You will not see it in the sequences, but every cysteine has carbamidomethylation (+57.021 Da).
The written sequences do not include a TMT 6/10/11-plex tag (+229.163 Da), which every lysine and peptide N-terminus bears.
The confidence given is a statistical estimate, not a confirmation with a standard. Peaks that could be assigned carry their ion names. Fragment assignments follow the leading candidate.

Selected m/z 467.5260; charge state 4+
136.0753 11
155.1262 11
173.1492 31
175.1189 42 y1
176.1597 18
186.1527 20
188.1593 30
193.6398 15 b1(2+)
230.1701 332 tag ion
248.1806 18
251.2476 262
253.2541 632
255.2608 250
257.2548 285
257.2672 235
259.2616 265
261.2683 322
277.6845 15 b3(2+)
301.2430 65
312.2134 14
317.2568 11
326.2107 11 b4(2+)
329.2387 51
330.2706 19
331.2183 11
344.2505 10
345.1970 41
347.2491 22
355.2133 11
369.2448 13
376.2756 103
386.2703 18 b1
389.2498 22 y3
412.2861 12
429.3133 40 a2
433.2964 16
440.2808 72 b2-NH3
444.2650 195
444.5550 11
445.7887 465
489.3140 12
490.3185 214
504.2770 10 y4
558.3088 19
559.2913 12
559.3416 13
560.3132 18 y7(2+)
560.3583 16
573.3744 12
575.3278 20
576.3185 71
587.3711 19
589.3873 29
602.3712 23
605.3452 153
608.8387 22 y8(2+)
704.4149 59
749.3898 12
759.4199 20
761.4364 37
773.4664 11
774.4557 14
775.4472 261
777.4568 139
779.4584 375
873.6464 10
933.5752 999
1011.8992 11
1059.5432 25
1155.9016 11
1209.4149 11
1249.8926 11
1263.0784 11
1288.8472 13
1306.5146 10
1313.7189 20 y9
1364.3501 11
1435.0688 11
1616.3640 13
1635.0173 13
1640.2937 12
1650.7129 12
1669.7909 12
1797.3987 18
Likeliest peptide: RAPPPEKEDTIR
Posterior probability: 90%
Modifications: only the fixed ones; Formula: C76[13C]8H141N21[15N]2O24; Theoretical neutral mass: 1866.0729 Da; Mass error: +1.1 ppm; Explained intensity: 9%; Cleavages seen: 7 of 11; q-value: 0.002; Precursor neutral mass: 1866.075 Da

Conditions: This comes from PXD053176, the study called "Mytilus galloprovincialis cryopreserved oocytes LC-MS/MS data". organism=Mytilus galloprovincialis. Digestion of the proteins employed trypsin. Measured on LTQ Orbitrap Elite.